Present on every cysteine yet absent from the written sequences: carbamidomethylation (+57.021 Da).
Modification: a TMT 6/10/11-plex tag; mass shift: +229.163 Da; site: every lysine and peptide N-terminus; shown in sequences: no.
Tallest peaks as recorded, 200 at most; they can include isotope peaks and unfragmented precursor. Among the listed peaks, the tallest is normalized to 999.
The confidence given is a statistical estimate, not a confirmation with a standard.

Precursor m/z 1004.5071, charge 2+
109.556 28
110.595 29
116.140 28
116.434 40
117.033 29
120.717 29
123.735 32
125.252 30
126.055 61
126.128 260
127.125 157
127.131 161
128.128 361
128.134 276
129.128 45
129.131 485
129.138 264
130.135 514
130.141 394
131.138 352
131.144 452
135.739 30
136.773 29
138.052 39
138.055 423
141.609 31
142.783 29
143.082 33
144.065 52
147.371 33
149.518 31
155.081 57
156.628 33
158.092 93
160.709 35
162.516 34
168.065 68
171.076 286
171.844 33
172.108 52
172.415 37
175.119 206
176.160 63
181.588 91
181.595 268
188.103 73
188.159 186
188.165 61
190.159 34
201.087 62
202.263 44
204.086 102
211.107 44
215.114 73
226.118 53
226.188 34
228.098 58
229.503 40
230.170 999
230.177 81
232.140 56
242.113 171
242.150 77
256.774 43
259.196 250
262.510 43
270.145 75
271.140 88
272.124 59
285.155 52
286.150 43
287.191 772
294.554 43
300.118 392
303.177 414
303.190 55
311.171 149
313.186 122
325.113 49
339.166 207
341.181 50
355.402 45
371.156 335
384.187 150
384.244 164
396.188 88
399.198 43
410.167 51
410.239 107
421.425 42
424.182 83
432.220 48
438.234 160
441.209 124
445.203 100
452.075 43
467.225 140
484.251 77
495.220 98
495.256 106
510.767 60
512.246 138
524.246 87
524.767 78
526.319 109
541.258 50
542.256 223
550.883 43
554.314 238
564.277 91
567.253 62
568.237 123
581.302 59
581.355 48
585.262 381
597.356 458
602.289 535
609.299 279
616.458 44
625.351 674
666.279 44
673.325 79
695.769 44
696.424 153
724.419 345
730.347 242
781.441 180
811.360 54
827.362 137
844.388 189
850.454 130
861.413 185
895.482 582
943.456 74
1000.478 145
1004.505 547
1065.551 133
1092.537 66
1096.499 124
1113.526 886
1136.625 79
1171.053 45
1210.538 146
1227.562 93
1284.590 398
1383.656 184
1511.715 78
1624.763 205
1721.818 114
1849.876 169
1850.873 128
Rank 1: GPP(+15.99)GAVGNP(+15.99)GVNGAP(+15.99)GEAGR
Reliability: likely, 75%
Alternative assignments: none
Peak annotations: tag reporter (126.13), tag reporter (127.13), tag reporter (127.13), tag reporter (128.13), tag reporter (128.13), tag reporter (129.13), tag reporter (129.13), tag reporter (129.14), tag reporter (130.14), tag reporter (130.14), tag reporter (131.14), tag reporter (131.14), internal-P(+15.99)G-CO (143.08), y1-NH3 (158.09), internal-P(+15.99)G (171.08), y1 (175.12), internal-EA (201.09), internal-PP(+15.99) (211.11), y2-NH3 (215.11), internal-NP(+15.99) (228.10), whole tag (230.17), y2 (232.14), internal-P(+15.99)GA (242.11), a1 (259.20), internal-P(+15.99)GV (270.15), internal-VGN (271.14), internal-GAVG (285.16), y3-NH3 (286.15), b1 (287.19), internal-P(+15.99)GE (300.12), y3 (303.18), internal-PP(+15.99)GA (339.17), internal-P(+15.99)GAV (341.18), internal-AP(+15.99)GE (371.16), internal-VGNP(+15.99) (384.19), b2 (384.24), y4 (432.22), internal-PP(+15.99)GAV (438.23), internal-P(+15.99)GVNG (441.21), internal-PP(+15.99)GAVG (495.26), internal-P(+15.99)GAVGN (512.25), a4 (526.32), b4 (554.31), y6-NH3 (585.26), a5 (597.36), y6 (602.29), b5 (625.35), y7 (673.33), a6 (696.42), b6 (724.42), y8 (730.35), b7 (781.44), y9-NH3 (827.36), y9 (844.39), y19²⁺ (861.41), b8 (895.48), y10 (943.46), y11 (1000.48), parent²⁺ (1004.51), b10 (1065.55), y12-NH3 (1096.50), y12 (1113.53), y13-NH3 (1210.54), y13 (1227.56), y14 (1284.59), y15 (1383.66), y17 (1511.72), y18 (1624.76), y19 (1721.82)

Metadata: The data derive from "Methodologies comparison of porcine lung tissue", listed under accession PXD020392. The analysed material came from Sus scrofa domesticus. Sample conditions: material: lung tissue; tmt mix: control and hydrogen sulfide inhalation lung samples; fraction: fraction 4. Peptides were generated by digestion with trypsin. Acquired on Orbitrap Fusion Lumos with HCD.